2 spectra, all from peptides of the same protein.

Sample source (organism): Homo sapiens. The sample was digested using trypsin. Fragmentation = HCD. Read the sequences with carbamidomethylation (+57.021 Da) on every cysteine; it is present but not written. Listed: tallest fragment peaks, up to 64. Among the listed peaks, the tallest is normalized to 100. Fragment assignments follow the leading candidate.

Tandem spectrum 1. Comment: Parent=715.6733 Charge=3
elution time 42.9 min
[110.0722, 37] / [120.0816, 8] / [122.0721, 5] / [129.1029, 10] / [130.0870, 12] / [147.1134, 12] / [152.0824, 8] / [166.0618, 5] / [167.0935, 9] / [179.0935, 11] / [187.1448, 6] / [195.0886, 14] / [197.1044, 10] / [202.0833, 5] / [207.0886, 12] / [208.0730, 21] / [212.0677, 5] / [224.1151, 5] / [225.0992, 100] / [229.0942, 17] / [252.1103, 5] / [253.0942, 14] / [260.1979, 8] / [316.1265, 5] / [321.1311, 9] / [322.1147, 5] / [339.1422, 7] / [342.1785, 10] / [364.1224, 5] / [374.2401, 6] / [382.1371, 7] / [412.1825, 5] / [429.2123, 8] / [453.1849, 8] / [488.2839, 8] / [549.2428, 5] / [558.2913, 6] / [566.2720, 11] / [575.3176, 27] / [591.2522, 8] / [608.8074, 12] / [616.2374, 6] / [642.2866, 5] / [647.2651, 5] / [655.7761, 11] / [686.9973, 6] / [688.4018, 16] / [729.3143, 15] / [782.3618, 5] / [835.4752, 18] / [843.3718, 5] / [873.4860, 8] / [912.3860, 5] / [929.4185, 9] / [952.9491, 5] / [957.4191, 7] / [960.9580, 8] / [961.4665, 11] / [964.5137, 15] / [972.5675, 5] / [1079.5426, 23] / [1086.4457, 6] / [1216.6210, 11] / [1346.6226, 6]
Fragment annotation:
147.1134	y1
260.1979	y2
374.2401	y3
488.2839	y4
575.3176	y5
688.4018	y6
835.4752	y7
964.5137	y8
1079.5426	y9
608.8074	y10(2+)
960.9580	y16(2+)
225.0992	b2
339.1422	b3
453.1849	b4
566.2720	b5
929.4185	b8
591.2522	b10(2+)
655.7761	b11(2+)
729.3143	b12(2+)
129.1029	y1-18
130.0870	y1-17
558.2913	y5-17
207.0886	b2-18
321.1311	b3-18
322.1147	b3-17
549.2428	b5-17
782.3618	b7-18
912.3860	b8-17
647.2651	b11-17(2+)
197.1044	a2
202.0833	int. SN
224.1151	int. HN-28
229.0942	int. NN
252.1103	int. HN
253.0942	int. HD
316.1265	int. SNN
342.1785	int. NNL
382.1371	int. EHD
429.2123	int. NNLS
110.0722	immonium H
120.0816	immonium F
961.4665	y16(2+) M+1
Peptide call: SHNNLSFEHDEFLSNNLK
ID confidence: very strong, 99%

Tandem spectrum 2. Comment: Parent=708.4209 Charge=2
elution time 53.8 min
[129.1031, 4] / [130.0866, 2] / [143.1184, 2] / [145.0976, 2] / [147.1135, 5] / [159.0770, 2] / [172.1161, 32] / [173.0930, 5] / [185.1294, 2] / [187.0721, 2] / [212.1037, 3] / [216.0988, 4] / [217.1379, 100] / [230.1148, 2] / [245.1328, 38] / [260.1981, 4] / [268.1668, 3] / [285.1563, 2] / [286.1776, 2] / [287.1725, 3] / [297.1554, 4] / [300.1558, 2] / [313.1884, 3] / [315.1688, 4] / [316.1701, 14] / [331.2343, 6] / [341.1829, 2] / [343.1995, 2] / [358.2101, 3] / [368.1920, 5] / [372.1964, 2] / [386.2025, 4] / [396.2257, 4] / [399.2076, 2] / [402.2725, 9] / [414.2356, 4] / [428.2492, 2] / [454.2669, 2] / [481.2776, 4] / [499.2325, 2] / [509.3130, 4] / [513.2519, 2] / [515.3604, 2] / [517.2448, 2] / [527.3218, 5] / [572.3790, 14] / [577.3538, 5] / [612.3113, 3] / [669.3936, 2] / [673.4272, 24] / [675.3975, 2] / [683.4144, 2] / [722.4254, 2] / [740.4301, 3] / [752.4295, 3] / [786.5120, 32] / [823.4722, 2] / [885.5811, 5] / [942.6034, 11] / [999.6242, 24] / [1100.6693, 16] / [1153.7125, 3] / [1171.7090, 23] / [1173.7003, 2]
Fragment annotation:
147.1135	y1
260.1981	y2
331.2343	y3
402.2725	y4
515.3604	y5
572.3790	y6
673.4272	y7
786.5120	y8
885.5811	y9
942.6034	y10
999.6242	y11
1100.6693	y12
1171.7090	y13
245.1328	b2
316.1701	b3
129.1031	y1-18
130.0866	y1-17
577.3538	y13-18(2+)
399.2076	b4-18
513.2519	b6-18
217.1379	a2
145.0976	int. AT-28
159.0770	int. TG
173.0930	int. AT
185.1294	int. IA
212.1037	int. ATG-18
216.0988	int. TGG
230.1148	int. ATG
268.1668	int. IAT-18
286.1776	int. IAT
313.1884	int. GLAA
315.1688	int. TGGV
343.1995	int. IATG
Peptide call: MIATGGVITGLAALK
ID confidence: very strong, 99%

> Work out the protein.
Transmembrane protein 200A (TMEM200A, Q86VY9).

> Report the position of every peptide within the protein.
MIATGGVITGLAALK (1-15), SHNNLSFEHDEFLSNNLK (466-483).

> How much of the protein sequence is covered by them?
7% (33 of 491 residues).